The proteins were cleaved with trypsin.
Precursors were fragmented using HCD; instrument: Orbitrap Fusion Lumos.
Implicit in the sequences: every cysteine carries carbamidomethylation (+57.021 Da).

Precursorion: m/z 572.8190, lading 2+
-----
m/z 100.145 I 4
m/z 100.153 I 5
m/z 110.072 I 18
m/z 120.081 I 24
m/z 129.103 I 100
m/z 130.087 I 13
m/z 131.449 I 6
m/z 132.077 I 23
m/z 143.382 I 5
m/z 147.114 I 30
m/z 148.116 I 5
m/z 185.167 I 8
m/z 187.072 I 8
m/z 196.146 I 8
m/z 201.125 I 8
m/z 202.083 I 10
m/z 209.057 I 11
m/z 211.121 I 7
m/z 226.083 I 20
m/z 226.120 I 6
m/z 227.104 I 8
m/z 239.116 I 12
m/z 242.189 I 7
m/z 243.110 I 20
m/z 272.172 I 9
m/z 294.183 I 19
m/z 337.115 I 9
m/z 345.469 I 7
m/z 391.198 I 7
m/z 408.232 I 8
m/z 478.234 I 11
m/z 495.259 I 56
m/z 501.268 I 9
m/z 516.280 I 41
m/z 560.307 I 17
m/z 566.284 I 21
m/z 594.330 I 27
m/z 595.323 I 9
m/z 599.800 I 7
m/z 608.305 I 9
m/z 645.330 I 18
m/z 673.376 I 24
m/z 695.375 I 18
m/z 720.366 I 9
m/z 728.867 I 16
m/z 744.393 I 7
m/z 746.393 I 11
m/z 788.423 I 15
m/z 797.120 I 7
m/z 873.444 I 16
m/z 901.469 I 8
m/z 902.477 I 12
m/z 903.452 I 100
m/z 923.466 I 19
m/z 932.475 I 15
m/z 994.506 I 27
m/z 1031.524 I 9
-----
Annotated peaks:
y1: 147.114
y5: 560.307
y7: 788.423
y8: 903.452
y9: 1031.524
y9++: 516.280
b2: 242.189
y1-H2O: 129.103
y1-NH3: 130.087
y1 13C: 148.116
Hits: {"LKDDLAENVK": "99%"}
Molecular formula: C49H85N13O18 | Precursor mass error: +8.6 ppm | Share of listed intensity explained: 35%